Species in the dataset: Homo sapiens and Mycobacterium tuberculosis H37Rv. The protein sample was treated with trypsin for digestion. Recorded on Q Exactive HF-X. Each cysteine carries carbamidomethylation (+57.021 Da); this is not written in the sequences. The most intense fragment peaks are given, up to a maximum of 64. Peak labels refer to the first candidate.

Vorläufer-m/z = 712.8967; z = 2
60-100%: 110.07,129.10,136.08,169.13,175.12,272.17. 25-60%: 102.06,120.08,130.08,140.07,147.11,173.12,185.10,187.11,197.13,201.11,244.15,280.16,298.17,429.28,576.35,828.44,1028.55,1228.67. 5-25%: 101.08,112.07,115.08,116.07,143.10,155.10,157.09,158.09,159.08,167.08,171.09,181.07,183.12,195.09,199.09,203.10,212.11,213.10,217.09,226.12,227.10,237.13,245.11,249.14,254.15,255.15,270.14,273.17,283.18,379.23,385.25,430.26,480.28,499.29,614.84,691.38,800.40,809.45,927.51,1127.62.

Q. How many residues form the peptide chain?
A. Number of residues: 13.

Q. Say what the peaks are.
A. Imm-H = 110.07, Imm-F = 120.08, b2 = 197.13, b3-H2O = 280.16, internal PGK = 283.18, b3 = 298.17, b4-H2O = 379.23, y4 = 429.28, b5-H2O = 480.28, y5 = 576.35, y11++ = 614.84, y6 = 691.38, y7 = 828.44, y8 = 927.51, y9 = 1028.55, y10 = 1127.62, y11 = 1228.67

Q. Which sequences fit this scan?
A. PVTVTVHDFPGKK, high, 99%

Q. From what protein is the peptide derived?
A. Complement C3 (C3, P01024, Homo sapiens), residues 54 to 66.

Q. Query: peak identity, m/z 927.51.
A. m/z 927.51 is due to y8, that is, the last 8 residues (VHDFPGKK), charge 1+.

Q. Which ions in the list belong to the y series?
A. y4, y5, y6, y7, y8, y9, y10 and y11.

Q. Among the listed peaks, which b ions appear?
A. b2 and b3.